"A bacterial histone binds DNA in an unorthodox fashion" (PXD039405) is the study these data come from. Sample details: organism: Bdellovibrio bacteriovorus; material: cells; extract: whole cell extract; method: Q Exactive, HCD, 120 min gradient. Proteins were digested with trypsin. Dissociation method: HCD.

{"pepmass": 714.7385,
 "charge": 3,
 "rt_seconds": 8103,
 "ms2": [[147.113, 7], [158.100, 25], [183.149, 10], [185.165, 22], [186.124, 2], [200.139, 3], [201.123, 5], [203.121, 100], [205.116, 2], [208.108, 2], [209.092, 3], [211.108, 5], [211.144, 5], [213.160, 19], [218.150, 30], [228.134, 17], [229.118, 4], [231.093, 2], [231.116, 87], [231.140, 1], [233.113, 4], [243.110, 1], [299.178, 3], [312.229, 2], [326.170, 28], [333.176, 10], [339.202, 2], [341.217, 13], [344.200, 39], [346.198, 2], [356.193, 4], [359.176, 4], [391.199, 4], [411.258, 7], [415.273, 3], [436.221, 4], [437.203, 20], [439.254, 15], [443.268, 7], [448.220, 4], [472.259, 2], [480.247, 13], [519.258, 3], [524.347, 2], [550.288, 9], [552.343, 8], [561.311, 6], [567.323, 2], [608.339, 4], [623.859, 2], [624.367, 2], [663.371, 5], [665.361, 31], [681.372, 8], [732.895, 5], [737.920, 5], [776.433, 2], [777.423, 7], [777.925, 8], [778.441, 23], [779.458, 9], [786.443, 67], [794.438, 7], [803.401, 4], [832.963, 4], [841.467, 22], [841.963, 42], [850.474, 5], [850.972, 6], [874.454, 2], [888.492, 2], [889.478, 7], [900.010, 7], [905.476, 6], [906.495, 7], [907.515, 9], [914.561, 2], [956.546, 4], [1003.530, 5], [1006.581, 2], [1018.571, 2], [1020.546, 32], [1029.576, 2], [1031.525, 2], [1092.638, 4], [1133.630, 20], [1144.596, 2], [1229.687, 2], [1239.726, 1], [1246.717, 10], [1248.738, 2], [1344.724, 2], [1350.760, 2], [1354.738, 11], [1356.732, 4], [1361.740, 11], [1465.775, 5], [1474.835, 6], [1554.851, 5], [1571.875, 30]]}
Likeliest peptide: MVIVQPLDLLNQIGKFDAK (99%)
Error: +0.9 ppm
Cleavages seen: 17 of 18
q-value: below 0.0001
Source protein: Small ribosomal subunit protein uS9 (rpsI, Q6MQH4)
Taxon: Bdellovibrio bacteriovorus
Fragment ions:
- y1, 147.113
- PL-CO internal, 183.149
- VI-CO internal, 185.165
- GK internal, 186.124
- y2-H2O, 200.139
- y2-NH3, 201.123
- a2, 203.121
- PL internal, 211.144
- VI internal, 213.160
- y2, 218.150
- VQ internal, 228.134
- LD internal, 229.118
- b2, 231.116
- NQ internal, 243.110
- VIV internal, 312.229
- PLD internal, 326.170
- y3, 333.176
- QPL internal, 339.202
- IVQ internal, 341.217
- b3, 344.200
- LNQ internal, 356.193
- KFD internal, 391.199
- a4, 415.273
- PLDL internal, 439.254
- b4, 443.268
- GKFD internal, 448.220
- y4, 480.247
- y10 2+, 567.323
- y5, 608.339
- y11 2+, 623.859
- y6, 665.361
- y12 2+, 681.372
- y13 2+, 737.920
- y14-NH3 2+, 777.925
- y7, 778.441
- y14 2+, 786.443
- y15-H2O 2+, 841.467
- y15-NH3 2+, 841.963
- y15 2+, 850.474
- y15 2+ isotope, 850.972
- y8-H2O, 888.492
- y8-NH3, 889.478
- y16 2+, 900.010
- y8, 906.495
- y17 2+, 956.546
- y9, 1020.546
- y10, 1133.630
- y11-NH3, 1229.687
- y11, 1246.717
- y12-NH3, 1344.724
- y12, 1361.740
- y13, 1474.835
- y14-NH3, 1554.851
- y14, 1571.875